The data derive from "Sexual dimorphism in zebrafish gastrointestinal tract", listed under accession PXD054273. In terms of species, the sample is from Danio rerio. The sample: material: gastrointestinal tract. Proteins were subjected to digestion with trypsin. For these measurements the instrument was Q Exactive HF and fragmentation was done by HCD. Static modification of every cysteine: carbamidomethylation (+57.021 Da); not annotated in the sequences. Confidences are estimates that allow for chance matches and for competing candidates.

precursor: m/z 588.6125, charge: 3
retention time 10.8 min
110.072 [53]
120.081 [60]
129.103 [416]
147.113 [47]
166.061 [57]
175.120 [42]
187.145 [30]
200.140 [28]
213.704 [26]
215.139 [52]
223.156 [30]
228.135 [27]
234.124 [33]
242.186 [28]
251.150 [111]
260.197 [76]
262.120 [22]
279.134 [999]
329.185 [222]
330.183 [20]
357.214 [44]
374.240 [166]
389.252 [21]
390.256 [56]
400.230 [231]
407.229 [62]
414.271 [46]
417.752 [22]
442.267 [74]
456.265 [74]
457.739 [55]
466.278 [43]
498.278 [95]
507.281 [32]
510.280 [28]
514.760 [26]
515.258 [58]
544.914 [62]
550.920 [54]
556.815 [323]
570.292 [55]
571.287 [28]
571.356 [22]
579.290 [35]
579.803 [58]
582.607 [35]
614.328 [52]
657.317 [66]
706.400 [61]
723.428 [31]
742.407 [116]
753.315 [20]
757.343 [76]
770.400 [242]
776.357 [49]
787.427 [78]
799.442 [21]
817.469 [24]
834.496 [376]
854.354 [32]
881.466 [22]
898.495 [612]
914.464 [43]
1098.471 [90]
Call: IHTGEKPFTCTQCGK - possible; LHTGEKPFTCTQCGK - unlikely; IHTGEKTFTCPQCGK - unlikely
Peak labels (best match):
110.072 [53] immonium H
120.081 [60] immonium F
129.103 [416] y1-H2O
147.113 [47] y1
166.061 [57] unassigned
175.120 [42] unassigned
187.145 [30] unassigned
200.140 [28] unassigned
213.704 [26] unassigned
215.139 [52] unassigned
223.156 [30] a2
228.135 [27] unassigned
234.124 [33] unassigned
242.186 [28] unassigned
251.150 [111] b2
260.197 [76] unassigned
262.120 [22] unassigned
279.134 [999] unassigned
329.185 [222] unassigned
330.183 [20] unassigned
357.214 [44] unassigned
374.240 [166] unassigned
389.252 [21] unassigned
390.256 [56] unassigned
400.230 [231] unassigned
407.229 [62] unassigned
414.271 [46] unassigned
417.752 [22] unassigned
442.267 [74] unassigned
456.265 [74] unassigned
457.739 [55] unassigned
466.278 [43] unassigned
498.278 [95] unassigned
507.281 [32] unassigned
510.280 [28] unassigned
514.760 [26] unassigned
515.258 [58] unassigned
544.914 [62] unassigned
550.920 [54] y14^3
556.815 [323] unassigned
570.292 [55] unassigned
571.287 [28] unassigned
571.356 [22] unassigned
579.290 [35] unassigned
579.803 [58] unassigned
582.607 [35] prec-H2O^3
614.328 [52] unassigned
657.317 [66] unassigned
706.400 [61] unassigned
723.428 [31] unassigned
742.407 [116] unassigned
753.315 [20] unassigned
757.343 [76] y13^2
770.400 [242] unassigned
776.357 [49] unassigned
787.427 [78] unassigned
799.442 [21] unassigned
817.469 [24] unassigned
834.496 [376] unassigned
854.354 [32] y7
881.466 [22] unassigned
898.495 [612] unassigned
914.464 [43] unassigned
1098.471 [90] y9
Likely also present: FNDGKVDPAGR, charge 2, m/z 588.30; its peaks: y1 175.120, b2 262.120, y4 400.230, y5 515.258, y6 614.328, b7 776.357, y8 799.442, y9 914.464